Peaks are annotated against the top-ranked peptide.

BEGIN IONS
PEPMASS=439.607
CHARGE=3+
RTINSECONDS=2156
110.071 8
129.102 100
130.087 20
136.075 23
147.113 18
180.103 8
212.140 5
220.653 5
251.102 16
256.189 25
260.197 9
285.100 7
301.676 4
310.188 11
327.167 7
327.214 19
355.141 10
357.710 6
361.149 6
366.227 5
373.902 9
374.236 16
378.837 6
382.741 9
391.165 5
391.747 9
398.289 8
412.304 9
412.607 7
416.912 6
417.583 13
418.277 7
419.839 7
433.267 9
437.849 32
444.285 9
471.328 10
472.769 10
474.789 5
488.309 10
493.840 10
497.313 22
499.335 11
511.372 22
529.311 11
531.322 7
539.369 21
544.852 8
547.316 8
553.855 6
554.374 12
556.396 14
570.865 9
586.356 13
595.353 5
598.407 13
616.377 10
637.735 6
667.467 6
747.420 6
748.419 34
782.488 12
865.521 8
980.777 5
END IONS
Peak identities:
m/z 129.10: y1-H2O
m/z 511.37: a5
m/z 539.37: b5
m/z 130.09: y1-NH3
m/z 327.21: b3
m/z 147.11: y1
m/z 586.36: y5-CH4SO
m/z 782.49: b7
m/z 529.31: b9++
m/z 310.19: b3-NH3
m/z 471.33: y4-CH4SO
m/z 260.20: y2
m/z 382.74: b7-H2O++
m/z 391.75: b7++
m/z 865.52: b8-CH4SO
m/z 418.28: parent-CH4SO+++
m/z 667.47: b6
m/z 220.65: b4++
m/z 212.14: b4-NH3++
Ranking:
  LGRLVKDM(ox)KIK - 99%
PTMs: oxidation on M8
Formula: C58H109N17O15S
Calculated monoisotopic mass: 1315.8010 Da
Matched intensity: 40%
Bonds covered: 7 of 10
Protein: Small ribosomal subunit protein uS5 (RPS2, P15880)
Residues: 66-76
Organism: Homo sapiens
Observed mass: 1315.799 Da
Residues the ladder does not order: L1-R3, M8-K9

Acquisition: The sample analysed here came from Homo sapiens. Keep in mind that nobody digested this sample with a protease before measuring it. Fragmented by HCD.